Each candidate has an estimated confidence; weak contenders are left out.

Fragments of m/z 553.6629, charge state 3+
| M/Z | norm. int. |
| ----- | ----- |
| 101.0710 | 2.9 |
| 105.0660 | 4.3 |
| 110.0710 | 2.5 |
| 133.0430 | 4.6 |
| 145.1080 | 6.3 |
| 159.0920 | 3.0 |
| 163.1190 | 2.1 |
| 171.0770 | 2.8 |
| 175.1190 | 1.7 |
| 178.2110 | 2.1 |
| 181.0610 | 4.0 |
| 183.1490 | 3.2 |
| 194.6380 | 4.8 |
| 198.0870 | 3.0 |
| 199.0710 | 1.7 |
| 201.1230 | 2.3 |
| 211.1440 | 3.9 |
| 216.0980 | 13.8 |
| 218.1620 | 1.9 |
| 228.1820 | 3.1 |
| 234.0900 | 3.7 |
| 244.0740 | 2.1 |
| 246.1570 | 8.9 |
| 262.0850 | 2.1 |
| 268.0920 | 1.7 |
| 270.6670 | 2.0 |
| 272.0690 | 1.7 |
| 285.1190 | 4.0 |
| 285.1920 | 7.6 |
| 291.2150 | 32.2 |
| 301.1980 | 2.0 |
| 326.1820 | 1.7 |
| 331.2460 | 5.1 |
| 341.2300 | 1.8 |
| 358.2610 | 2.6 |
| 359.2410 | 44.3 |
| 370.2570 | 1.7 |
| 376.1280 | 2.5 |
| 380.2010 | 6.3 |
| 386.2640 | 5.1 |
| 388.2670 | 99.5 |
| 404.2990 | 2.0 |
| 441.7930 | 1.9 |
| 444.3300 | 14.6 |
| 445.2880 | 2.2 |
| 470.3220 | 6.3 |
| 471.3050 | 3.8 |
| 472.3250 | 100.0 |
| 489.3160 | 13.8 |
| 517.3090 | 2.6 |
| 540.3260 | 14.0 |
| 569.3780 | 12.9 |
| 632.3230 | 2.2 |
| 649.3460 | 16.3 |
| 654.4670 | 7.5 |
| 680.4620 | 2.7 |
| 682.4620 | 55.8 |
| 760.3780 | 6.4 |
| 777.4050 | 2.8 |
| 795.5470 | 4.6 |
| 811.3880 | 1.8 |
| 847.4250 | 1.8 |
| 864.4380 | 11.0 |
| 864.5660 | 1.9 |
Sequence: [iTRAQ4plex]-TIIPLISQC[Carbamidomethyl]TPK[iTRAQ4plex]
Match probability: 99%
Could also be: none close
Mods: an iTRAQ 4-plex tag on the N-terminus, carbamidomethylation on C9 and an iTRAQ 4-plex tag on K12 | Molecular formula: C69[13C]6H131N17[15N]2O20S | Calculated mass: 1657.9680 Da | Precursor mass error: -0.7 ppm | Share of listed intensity explained: 85% | Backbone bonds with an ion: 11 of 11 | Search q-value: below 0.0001 | Protein: Malate dehydrogenase, mitochondrial (Mdh2, P08249) | Protein positions: 204-215
Fragment matches: {"y(1)": 291.2150, "y(2)": 388.2670, "y(2)^2+": 194.6380, "y(3)": 489.3160, "y(4)": 649.3460, "y(5)": 777.4050, "y(6)": 864.4380, "b(1)": 246.1570, "b(2)": 359.2410, "b(3)": 472.3250, "b(4)": 569.3780, "b(5)": 682.4620, "b(6)": 795.5470, "y(2)-18": 370.2570, "y(3)-18": 471.3050, "y(4)-17": 632.3230, "y(5)-17": 760.3780, "y(5)-18^2+": 380.2010, "b(2)-18": 341.2300, "b(7)-18": 864.5660, "a(1)": 218.1620, "a(2)": 331.2460, "a(3)": 444.3300, "a(5)": 654.4670, "IP-28 internal": 183.1490, "SQ-18 internal": 198.0870, "IS internal": 201.1230, "IP internal": 211.1440, "SQ internal": 216.0980, "C[Carbamidomethyl]T-28 internal": 234.0900, "C[Carbamidomethyl]T-18 internal": 244.0740, "C[Carbamidomethyl]T internal": 262.0850, "SQC[Carbamidomethyl] internal": 376.1280, "Q immonium": 101.0710, "C(cam) immonium": 133.0430, "intact tag": 145.1080}

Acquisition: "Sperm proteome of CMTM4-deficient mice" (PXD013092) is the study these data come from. The sample analysed here came from Mus musculus. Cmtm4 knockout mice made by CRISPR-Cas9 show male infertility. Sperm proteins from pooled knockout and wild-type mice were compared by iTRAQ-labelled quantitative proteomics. Experimental condition: material: sperm; itraq mix: Cmtm4 knockout and wild type. Protease: trypsin. Spectra were acquired on Q Exactive.